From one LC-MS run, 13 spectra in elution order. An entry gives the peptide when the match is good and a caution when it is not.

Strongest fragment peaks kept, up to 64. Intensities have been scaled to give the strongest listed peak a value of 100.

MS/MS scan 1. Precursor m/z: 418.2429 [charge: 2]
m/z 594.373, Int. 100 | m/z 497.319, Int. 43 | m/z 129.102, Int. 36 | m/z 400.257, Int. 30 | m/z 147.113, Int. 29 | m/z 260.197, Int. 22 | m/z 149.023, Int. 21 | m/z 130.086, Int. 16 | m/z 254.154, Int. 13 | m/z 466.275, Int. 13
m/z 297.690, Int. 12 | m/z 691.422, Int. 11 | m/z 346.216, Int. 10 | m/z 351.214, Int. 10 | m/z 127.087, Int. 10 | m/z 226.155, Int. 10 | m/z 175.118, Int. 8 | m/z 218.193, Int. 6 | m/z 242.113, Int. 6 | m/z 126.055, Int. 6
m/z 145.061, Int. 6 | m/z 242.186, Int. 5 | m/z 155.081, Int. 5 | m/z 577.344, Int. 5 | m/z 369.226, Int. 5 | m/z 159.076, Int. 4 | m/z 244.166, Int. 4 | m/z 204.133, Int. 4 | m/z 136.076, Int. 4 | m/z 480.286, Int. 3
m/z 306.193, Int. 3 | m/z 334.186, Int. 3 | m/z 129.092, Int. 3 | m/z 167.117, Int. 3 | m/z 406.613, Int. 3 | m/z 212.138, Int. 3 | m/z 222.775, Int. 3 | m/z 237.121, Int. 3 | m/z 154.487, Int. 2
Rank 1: GPSPPRPK (65%); none of these (35%)
Neutral mass: 834.471 Da
Peak labels: a2+ 127.087; y1-H2O+ 129.102; y1-NH3+ 130.086; y1+ 147.113; b2+ 155.081; y2-H2O+ 226.155; b3+ 242.113; y2+ 244.166; y5++ 297.690; int(PPR) 351.214; y4+ 497.319; y5-NH3+ 577.344; y5+ 594.373

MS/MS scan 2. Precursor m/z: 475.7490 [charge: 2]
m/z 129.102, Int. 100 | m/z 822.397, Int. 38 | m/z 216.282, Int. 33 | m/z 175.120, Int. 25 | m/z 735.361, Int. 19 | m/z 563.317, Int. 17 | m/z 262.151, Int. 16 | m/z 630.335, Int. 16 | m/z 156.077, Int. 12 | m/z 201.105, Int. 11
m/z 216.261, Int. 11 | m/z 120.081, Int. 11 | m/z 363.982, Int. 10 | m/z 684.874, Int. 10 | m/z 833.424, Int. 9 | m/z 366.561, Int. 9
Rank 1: KSGDTISSR (95%)
Calculated mass: 949.4829 Da
Explained intensity: 33%
Cleavages seen: 5 of 8
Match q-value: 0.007
Neutral mass: 949.483 Da
Order not shown by the fragments: G3-D4, T5-S7
Peak labels: y1+ 175.120; y2+ 262.151; y5+ 563.317; y7+ 735.361; y8+ 822.397

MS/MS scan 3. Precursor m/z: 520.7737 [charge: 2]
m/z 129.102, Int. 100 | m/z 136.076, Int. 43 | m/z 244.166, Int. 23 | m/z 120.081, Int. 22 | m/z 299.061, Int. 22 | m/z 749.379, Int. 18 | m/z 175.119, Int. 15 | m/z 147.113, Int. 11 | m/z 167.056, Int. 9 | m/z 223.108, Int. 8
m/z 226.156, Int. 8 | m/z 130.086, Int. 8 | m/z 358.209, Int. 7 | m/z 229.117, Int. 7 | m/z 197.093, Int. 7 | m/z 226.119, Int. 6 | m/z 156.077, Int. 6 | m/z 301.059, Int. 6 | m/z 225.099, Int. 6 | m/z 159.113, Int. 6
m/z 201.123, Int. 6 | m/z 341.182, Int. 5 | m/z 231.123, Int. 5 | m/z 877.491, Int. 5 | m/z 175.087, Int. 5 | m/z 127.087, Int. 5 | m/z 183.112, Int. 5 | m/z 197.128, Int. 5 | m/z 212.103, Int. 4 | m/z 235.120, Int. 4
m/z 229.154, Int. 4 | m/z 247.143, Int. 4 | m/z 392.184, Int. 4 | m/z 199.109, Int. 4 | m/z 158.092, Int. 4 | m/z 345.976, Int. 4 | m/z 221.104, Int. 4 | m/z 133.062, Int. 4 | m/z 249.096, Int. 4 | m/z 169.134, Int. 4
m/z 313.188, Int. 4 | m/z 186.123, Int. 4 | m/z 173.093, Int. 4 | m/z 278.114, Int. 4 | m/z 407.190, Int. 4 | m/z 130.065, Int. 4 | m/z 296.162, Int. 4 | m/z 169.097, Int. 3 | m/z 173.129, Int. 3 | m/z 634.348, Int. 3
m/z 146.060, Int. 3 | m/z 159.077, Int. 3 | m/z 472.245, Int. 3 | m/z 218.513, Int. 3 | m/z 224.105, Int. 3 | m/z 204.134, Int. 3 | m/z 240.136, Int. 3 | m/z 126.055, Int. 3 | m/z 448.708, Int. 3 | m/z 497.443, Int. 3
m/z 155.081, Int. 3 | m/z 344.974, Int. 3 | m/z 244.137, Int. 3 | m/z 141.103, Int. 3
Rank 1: YKDLYNPK (90%)
Calculated mass: 1039.5338 Da
Explained intensity: 47%
Cleavages seen: 6 of 7
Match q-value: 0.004
Neutral mass: 1039.533 Da
Order not shown by the fragments: L4-Y5
Peak labels: y1-H2O+ 129.102; y1-NH3+ 130.086; imm Y 136.076; y1+ 147.113; y2-H2O+ 226.156; y2+ 244.166; y3-NH3+ 341.182; y3+ 358.209; int(DLY) 392.184; b3+ 407.190; y5+ 634.348; y6+ 749.379; y7+ 877.491

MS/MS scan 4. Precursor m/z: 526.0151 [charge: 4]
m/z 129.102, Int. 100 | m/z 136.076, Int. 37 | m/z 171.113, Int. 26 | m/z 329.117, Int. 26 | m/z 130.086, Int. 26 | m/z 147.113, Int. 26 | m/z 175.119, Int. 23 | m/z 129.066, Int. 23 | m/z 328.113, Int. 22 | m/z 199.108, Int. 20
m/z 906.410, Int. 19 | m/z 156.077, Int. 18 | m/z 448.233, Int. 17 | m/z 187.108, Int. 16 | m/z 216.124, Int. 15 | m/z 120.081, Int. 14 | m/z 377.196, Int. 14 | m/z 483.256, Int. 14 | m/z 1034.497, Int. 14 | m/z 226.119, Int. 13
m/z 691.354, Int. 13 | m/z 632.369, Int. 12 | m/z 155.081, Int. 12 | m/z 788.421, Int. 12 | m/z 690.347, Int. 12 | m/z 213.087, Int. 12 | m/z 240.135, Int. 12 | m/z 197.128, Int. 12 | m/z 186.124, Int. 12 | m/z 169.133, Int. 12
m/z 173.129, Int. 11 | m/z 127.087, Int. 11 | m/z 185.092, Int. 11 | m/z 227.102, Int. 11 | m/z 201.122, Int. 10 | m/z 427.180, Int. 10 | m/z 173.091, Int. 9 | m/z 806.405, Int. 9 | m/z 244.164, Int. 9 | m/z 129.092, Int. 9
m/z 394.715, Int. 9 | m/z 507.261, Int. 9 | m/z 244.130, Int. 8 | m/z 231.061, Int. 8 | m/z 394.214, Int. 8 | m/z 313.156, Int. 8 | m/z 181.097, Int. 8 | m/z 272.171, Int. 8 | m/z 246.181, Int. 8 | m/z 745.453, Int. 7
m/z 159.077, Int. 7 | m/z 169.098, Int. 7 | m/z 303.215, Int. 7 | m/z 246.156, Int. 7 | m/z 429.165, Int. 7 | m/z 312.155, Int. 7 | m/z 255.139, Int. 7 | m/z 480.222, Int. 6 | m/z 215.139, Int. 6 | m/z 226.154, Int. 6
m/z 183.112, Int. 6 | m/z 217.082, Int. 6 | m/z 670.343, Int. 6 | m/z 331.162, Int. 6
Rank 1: AGAPTPESDKLKSEGNAAMAR (90%)
Calculated mass: 2100.0270 Da
Explained intensity: 13%
Cleavages seen: 7 of 20
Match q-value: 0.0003
Neutral mass: 2100.031 Da
Order not shown by the fragments: A1-G2, A3-L11, S13-A17
Peak labels: b2+ 129.066; y1+ 175.119; y2+ 246.156; y3+ 377.196; y4+ 448.233; y9+ 906.410; y10+ 1034.497

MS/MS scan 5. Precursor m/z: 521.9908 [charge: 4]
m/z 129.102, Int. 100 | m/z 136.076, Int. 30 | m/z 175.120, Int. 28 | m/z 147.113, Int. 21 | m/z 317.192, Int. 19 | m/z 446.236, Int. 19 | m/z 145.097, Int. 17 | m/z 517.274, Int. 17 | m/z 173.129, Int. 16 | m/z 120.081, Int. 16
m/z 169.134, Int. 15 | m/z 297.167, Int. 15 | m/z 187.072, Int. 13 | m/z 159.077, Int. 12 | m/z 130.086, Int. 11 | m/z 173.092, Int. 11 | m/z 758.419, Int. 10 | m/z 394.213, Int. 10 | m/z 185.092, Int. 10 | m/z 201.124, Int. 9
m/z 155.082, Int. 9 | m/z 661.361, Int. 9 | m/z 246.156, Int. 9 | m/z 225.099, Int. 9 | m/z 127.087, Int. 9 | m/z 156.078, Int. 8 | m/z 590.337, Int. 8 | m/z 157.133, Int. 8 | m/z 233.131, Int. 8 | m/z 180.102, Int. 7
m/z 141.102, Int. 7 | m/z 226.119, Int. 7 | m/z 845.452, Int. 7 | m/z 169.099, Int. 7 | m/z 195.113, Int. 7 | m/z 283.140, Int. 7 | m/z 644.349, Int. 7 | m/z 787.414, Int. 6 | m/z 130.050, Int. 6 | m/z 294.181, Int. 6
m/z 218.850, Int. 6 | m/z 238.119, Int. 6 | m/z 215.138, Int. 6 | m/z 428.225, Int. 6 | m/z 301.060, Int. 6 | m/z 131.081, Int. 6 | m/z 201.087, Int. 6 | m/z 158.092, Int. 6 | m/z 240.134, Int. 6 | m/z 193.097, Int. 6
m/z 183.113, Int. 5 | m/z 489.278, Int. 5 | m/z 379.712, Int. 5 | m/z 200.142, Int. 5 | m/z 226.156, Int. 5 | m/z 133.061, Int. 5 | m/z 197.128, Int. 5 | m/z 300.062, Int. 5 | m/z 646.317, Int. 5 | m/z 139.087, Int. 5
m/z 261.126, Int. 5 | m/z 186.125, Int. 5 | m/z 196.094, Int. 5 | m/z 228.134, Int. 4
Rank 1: M[+15.9949]LADAEKYKEEDEAEAAR (90%)
Calculated mass: 2083.9368 Da
Explained intensity: 23%
Cleavages seen: 7 of 17
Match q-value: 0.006
Neutral mass: 2083.934 Da
Order not shown by the fragments: M1-L2, A3-D12
Peak labels: imm Y 136.076; y1-NH3+ 158.092; y1+ 175.120; b2-CH4SO+ 197.128; a2+ 233.131; y2+ 246.156; b2+ 261.126; y3+ 317.192; y4-H2O+ 428.225; y4+ 446.236; y5+ 517.274; y6+ 646.317

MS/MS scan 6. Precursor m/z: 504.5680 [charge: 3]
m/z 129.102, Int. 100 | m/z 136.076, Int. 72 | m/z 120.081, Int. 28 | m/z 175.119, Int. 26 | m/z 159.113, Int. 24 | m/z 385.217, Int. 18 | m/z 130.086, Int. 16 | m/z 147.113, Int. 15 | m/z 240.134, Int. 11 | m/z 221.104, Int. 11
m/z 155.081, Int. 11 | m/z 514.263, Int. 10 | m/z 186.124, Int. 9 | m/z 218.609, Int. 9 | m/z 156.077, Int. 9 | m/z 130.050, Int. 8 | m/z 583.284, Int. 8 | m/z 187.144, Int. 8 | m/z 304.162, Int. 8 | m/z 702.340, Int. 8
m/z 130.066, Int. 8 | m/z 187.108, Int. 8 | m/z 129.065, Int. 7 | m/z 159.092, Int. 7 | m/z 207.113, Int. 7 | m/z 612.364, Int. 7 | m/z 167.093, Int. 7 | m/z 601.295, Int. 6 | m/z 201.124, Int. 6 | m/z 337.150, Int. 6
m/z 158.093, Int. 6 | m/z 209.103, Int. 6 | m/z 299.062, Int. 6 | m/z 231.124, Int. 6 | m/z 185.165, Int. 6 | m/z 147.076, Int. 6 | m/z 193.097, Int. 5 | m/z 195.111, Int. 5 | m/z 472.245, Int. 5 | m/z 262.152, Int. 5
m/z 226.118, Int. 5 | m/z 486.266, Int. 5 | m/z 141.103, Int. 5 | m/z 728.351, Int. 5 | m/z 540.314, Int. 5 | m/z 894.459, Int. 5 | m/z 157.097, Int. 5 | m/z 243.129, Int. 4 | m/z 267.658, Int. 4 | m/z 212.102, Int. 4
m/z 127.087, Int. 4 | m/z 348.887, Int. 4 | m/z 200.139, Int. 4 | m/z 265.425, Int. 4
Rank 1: not identified
Neutral mass: 1510.682 Da

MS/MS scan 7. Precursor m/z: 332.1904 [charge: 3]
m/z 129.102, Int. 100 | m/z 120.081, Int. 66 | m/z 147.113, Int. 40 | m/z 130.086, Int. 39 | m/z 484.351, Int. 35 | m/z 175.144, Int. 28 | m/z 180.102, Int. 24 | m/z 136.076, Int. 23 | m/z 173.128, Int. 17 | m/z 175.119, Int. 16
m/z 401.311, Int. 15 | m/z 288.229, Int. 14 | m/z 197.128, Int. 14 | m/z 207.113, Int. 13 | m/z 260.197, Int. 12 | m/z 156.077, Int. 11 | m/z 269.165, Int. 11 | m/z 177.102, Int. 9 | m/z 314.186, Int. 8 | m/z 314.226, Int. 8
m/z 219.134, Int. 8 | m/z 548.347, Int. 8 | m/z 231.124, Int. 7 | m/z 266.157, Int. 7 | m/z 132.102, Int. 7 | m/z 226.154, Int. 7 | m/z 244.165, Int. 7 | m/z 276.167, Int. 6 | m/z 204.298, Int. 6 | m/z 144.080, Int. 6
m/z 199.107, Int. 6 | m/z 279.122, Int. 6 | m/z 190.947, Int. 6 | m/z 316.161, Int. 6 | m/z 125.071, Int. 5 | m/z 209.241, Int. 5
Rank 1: no confident match
Neutral mass: 993.549 Da

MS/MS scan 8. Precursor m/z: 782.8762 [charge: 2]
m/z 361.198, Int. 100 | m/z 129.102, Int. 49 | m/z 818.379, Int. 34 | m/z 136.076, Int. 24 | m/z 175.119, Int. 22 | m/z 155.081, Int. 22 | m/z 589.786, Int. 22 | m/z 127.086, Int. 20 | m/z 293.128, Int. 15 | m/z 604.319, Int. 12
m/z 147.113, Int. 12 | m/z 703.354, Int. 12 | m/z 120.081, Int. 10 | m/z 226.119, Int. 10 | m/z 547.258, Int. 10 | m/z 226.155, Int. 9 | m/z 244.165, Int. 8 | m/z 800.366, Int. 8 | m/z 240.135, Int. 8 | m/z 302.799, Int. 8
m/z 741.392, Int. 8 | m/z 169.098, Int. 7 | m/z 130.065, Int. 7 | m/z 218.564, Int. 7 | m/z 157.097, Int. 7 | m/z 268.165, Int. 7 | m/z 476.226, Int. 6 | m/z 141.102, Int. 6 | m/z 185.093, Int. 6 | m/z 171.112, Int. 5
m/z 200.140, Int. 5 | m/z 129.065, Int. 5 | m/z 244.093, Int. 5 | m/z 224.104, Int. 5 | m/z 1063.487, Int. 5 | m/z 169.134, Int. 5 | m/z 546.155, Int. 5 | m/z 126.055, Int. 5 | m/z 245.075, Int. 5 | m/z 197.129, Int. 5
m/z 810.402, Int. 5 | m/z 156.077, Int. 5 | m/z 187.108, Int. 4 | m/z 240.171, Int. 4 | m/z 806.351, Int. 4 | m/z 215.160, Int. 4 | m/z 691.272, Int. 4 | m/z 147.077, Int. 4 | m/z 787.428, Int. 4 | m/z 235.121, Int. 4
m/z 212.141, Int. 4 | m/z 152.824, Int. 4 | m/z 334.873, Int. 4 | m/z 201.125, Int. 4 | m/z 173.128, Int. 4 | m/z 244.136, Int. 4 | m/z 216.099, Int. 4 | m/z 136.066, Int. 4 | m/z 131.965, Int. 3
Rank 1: no reliable match
Neutral mass: 1563.738 Da

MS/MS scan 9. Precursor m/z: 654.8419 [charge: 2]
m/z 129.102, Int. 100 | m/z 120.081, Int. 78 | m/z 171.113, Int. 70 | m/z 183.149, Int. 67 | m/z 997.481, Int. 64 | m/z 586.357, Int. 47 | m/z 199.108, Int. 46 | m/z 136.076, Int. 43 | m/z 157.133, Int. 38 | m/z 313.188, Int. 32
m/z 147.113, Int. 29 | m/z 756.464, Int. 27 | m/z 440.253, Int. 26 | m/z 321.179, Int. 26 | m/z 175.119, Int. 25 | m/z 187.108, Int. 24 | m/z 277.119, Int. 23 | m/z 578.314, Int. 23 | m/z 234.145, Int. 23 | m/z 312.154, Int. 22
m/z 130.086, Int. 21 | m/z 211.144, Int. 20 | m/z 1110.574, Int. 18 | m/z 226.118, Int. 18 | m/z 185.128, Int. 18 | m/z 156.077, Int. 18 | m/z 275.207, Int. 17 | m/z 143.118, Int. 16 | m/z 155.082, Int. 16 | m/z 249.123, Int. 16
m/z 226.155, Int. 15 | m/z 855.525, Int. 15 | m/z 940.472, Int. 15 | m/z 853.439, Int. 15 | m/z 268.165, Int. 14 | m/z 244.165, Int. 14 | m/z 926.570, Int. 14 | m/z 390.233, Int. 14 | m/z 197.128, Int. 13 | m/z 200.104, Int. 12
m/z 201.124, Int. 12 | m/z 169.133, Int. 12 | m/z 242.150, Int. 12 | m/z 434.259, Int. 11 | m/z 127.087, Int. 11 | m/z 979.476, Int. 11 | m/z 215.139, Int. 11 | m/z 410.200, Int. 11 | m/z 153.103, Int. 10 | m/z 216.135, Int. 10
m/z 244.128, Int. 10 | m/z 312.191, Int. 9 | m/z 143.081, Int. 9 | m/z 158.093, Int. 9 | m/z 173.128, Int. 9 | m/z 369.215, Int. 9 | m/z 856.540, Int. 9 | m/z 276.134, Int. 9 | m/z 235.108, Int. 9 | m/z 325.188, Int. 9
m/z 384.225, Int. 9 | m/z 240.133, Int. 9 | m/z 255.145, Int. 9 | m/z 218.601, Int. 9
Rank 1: unknown
Neutral mass: 1307.669 Da

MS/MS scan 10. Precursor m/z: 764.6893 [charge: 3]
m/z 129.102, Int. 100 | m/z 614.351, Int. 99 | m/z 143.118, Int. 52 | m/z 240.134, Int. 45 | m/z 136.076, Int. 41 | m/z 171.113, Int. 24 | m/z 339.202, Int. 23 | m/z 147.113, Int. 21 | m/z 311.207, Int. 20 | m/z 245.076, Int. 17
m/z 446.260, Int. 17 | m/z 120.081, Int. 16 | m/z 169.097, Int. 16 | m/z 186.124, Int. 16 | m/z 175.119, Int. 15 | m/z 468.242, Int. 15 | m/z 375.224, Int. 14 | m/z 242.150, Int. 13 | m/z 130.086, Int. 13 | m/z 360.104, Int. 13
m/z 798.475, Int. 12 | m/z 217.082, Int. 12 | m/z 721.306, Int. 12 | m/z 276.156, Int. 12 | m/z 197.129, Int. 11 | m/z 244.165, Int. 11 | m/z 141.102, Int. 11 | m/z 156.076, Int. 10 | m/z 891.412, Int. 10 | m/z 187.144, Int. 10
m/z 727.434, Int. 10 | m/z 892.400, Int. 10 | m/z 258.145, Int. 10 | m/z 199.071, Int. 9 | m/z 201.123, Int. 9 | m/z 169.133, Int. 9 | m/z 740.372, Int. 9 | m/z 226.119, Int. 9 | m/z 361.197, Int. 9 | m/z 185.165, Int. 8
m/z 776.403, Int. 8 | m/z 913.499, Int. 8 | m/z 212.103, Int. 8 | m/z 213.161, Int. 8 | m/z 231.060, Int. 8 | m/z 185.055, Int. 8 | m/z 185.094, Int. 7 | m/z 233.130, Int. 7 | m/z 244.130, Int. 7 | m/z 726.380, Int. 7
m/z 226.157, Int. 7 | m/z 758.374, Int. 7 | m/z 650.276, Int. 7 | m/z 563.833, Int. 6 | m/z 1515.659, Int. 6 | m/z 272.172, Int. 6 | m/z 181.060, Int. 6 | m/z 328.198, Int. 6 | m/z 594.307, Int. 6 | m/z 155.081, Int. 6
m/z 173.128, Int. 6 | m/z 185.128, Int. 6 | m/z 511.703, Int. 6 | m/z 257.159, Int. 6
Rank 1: GLAGKADYDEDDEDAIPAAVEK (99%)
Calculated mass: 2291.0441 Da
Explained intensity: 59%
Cleavages seen: 11 of 21
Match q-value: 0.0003
Neutral mass: 2291.046 Da
Order not shown by the fragments: G1-L2, G4-D9, E10-E13, P17-A18
Peak labels: y1-H2O+ 129.102; y1-NH3+ 130.086; imm Y 136.076; a2+ 143.118; y1+ 147.113; b2+ 171.113; int(PAA) 240.134; b3+ 242.150; int(AGK) 257.159; y2-H2O+ 258.145; y2+ 276.156; int(AGKA) 328.198; int(PAAV) 339.202; int(DED) 360.104; y3+ 375.224; y4+ 446.260; int(PAAVE) 468.242; y6+ 614.351; y7+ 727.434; y8+ 798.475; b9+ 891.412; y9+ 913.499

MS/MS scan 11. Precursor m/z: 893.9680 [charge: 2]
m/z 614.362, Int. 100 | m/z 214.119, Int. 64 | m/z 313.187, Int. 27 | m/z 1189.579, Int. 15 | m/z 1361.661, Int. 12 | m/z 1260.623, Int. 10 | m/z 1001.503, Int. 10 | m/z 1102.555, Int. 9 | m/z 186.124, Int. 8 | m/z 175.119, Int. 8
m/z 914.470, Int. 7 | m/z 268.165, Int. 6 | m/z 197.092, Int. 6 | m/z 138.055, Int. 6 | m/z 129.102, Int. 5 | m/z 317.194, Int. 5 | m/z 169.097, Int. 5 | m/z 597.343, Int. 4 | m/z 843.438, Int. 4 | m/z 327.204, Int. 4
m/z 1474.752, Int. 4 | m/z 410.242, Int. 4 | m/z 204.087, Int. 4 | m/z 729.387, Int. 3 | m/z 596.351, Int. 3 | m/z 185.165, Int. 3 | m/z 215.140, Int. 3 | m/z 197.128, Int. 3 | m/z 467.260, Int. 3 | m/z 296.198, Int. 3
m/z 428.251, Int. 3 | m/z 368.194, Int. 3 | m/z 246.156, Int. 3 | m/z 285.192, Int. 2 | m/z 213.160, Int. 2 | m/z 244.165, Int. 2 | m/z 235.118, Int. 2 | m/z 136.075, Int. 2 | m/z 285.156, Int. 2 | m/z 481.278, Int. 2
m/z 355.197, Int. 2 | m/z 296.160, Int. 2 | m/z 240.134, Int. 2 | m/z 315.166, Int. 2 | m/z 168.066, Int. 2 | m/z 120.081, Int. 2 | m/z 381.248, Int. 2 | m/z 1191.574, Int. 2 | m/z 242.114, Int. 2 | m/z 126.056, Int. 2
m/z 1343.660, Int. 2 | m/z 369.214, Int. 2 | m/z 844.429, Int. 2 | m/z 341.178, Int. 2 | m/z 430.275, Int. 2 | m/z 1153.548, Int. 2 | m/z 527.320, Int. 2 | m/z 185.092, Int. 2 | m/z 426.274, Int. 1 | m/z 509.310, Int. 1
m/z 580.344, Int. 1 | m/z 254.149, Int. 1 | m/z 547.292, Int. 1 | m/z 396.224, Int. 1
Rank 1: VNVLTASASANDPSLATR (90%)
Calculated mass: 1785.9221 Da
Explained intensity: 48%
Cleavages seen: 8 of 17
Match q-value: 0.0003
Neutral mass: 1785.921 Da
Order not shown by the fragments: A8-T17
Peak labels: y1+ 175.119; int(PS) 185.092; int(VL-CO) 185.165; a2+ 186.124; b2-NH3+ 197.092; int(LT-H2O) 197.128; int(VL) 213.160; b2+ 214.119; int(LT) 215.140; a3+ 285.192; b3-NH3+ 296.160; b3+ 313.187; int(NVL) 327.204; int(PSLA) 369.214; b4+ 426.274; int(NVLT) 428.251; b5-H2O+ 509.310; b5+ 527.320; b6-H2O+ 580.344; y17++ 844.429; y11+ 1102.555; y12+ 1189.579; y13+ 1260.623; y14-H2O+ 1343.660; y14+ 1361.661; y15+ 1474.752

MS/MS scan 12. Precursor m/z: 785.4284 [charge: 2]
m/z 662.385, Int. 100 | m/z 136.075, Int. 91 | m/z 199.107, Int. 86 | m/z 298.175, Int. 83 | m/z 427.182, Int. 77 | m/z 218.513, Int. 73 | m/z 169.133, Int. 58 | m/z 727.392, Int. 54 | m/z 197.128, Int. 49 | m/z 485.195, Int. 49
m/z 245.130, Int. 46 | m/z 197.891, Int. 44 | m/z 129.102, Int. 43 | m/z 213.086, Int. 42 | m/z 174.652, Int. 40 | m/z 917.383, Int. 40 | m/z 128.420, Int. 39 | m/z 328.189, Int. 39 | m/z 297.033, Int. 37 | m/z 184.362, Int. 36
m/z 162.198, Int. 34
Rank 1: TPVAPDVDIPFIASK (60%); none of these (40%)
Neutral mass: 1568.842 Da
Peak labels: y1-H2O+ 129.102; b2+ 199.107; b3+ 298.175; int(VDI) 328.189; int(PDVD) 427.182; y6+ 662.385

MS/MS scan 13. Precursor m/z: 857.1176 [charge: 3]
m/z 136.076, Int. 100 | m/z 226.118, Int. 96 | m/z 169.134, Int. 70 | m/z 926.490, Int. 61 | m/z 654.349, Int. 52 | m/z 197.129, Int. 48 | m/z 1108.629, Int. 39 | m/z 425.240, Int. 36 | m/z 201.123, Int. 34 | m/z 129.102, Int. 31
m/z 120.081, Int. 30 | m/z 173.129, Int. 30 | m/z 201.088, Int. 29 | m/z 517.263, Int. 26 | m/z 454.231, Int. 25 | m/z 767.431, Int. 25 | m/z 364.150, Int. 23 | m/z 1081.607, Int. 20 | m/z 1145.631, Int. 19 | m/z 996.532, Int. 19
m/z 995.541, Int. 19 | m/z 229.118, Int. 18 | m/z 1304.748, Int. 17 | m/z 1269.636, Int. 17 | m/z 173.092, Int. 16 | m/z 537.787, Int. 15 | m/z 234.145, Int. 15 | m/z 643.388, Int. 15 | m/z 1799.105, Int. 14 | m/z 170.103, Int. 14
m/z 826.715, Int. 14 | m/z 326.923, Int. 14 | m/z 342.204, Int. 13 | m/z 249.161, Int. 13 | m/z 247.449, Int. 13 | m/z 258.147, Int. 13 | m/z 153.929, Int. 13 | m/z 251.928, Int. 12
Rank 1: EAYLSGQKTDTAPVIDLLSLGYSK (90%)
Calculated mass: 2568.3323 Da
Explained intensity: 42%
Cleavages seen: 9 of 23
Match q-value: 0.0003
Neutral mass: 2568.331 Da
Order not shown by the fragments: E1-A2, L4-A12, P13-V14, D16-L17, S19-L20, G21-Y22, S23-K24
Peak labels: y1-H2O+ 129.102; imm Y 136.076; a2+ 173.092; b2+ 201.088; y2+ 234.145; int(LSG) 258.147; int(IDL) 342.204; b3+ 364.150; int(PVID) 425.240; y4+ 454.231; y6+ 654.349; y7+ 767.431; y9+ 995.541; y10+ 1108.629; y12+ 1304.748

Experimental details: Experimental condition: material: conidial surface peptides (trypsin shaving); medium: potato dextrose agar. The protease here was trypsin. Run on Q Exactive HF.